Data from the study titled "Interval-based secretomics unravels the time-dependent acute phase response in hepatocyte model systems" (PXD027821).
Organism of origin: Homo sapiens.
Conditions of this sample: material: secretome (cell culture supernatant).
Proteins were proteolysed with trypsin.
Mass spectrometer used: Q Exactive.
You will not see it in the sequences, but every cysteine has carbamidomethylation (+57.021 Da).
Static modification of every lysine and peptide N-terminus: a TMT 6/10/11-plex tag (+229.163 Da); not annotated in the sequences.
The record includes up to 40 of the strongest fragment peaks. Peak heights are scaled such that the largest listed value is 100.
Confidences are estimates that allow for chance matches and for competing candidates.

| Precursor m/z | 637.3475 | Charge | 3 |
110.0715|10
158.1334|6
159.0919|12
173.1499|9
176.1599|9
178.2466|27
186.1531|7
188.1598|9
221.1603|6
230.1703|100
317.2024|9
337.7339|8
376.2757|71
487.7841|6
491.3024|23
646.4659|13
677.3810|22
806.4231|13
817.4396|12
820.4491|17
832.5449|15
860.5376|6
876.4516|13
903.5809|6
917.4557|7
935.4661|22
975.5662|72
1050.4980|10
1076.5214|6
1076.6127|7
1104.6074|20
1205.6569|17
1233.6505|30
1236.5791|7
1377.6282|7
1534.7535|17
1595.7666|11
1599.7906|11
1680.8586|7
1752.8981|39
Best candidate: SKWDEEWDK
Estimated probability: 0.99
PTMs: only the fixed ones
Formula: C79[13C]12H135N16[15N]3O25
Theoretical neutral mass: 1909.0190 Da
Error: +0.9 ppm
Share of listed intensity explained: 70%
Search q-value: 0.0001
From protein: Clathrin interactor 1 (CLINT1, Q14677)
Residues: 182-190
What each peak is:
| m/z | ion |
|---|---|
| 159.0919 | imm W |
| 230.1703 | whole tag |
| 317.2024 | b(1) |
| 337.7339 | b(2)++ |
| 376.2757 | y(1) |
| 491.3024 | y(2) |
| 646.4659 | a(2) |
| 677.3810 | y(3) |
| 806.4231 | y(4) |
| 832.5449 | a(3) |
| 860.5376 | b(3) |
| 917.4557 | y(5)-H2O |
| 935.4661 | y(5) |
| 975.5662 | b(4) |
| 1050.4980 | y(6) |
| 1076.6127 | a(5) |
| 1104.6074 | b(5) |
| 1205.6569 | a(6) |
| 1233.6505 | b(6) |
| 1236.5791 | y(7) |
| 1534.7535 | b(8) |